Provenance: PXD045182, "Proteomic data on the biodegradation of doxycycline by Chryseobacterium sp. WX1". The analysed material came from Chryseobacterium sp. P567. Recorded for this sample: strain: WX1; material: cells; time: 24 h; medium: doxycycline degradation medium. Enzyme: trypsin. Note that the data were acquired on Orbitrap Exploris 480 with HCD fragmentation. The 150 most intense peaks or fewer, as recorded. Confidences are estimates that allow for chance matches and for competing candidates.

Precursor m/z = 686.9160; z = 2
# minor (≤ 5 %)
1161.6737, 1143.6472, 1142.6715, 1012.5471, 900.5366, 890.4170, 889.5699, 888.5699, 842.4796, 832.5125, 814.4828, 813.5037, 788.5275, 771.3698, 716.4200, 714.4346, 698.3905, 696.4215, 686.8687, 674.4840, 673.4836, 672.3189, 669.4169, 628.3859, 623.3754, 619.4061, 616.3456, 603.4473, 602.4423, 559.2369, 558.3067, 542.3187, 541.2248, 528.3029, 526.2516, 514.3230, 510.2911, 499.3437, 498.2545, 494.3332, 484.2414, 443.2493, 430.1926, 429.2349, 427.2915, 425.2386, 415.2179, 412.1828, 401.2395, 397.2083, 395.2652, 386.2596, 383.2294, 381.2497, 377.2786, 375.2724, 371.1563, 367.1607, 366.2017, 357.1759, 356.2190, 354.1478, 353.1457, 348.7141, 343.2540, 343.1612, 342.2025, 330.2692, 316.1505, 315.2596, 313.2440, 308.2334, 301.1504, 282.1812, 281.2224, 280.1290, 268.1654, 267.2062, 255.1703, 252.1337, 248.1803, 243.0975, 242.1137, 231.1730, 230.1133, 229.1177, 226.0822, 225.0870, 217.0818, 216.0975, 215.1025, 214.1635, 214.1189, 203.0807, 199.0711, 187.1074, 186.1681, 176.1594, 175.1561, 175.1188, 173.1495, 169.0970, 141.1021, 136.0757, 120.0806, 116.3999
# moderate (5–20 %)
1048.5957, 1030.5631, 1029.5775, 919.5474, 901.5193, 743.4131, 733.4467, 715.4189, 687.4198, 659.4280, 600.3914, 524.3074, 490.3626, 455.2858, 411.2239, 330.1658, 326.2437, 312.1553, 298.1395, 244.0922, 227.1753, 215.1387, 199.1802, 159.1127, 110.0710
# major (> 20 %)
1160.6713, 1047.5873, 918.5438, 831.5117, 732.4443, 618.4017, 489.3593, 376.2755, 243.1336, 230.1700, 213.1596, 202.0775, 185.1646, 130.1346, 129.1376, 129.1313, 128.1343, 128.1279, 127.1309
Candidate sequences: {"VIIESVNELK(+229.16)": 0.99}
Mods: a TMT 6/10/11-plex tag on K10 | Calculated monoisotopic mass: 1371.8176 Da | Share of listed intensity explained: 83% | Bond coverage: 8 of 9 | Observed mass: 1371.817 Da | Residues the ladder does not order: V1-I2
Marked peaks: tag reporter 127.1309; tag reporter 128.1279; tag reporter 128.1343; tag reporter 129.1313; tag reporter 129.1376; tag reporter 130.1346; internal SV-CO 159.1127; internal SV-H2O 169.0970; a2 185.1646; a2 iso1 186.1681; internal SV 187.1074; internal ES-H2O 199.0711; internal II-CO 199.1802; b2 213.1596; internal VN 214.1189; b2 iso1 214.1635; internal IE-CO 215.1387; internal NE-CO 216.0975; internal ES 217.0818; internal NE-H2O 226.0822; internal II 227.1753; tag ion 230.1700; tag ion iso1 231.1730; internal IE 243.1336; internal NE 244.0922; internal ESV-H2O 298.1395; internal SVN 301.1504; b3-H2O 308.2334; internal IES-H2O 312.1553; internal ESV 316.1505; b3 326.2437; internal IES 330.1658; internal VNE 343.1612; internal IIE 356.2190; internal NEL 357.1759; y1 376.2755; y1 iso1 377.2786; a4 427.2915; internal IESV 429.2349; internal ESVN 430.1926; internal IIES 443.2493; b4 455.2858; y2 489.3593; y2 iso1 490.3626; a5 514.3230; b5 542.3187; y3-H2O 600.3914; y3 618.4017; y3 iso1 619.4061; b6-H2O 623.3754; y4-H2O 714.4346; y4-NH3 715.4189; y4-NH3 iso1 716.4200; y4 732.4443; y4 iso1 733.4467; y5-H2O 813.5037; y5-NH3 814.4828; y5 831.5117; y5 iso1 832.5125; y6-H2O 900.5366; y6-NH3 901.5193; y6 918.5438; y6 iso1 919.5474; y7-H2O 1029.5775; y7-NH3 1030.5631; y7 1047.5873; y7 iso1 1048.5957; y8-NH3 1143.6472; y8 1160.6713; y8 iso1 1161.6737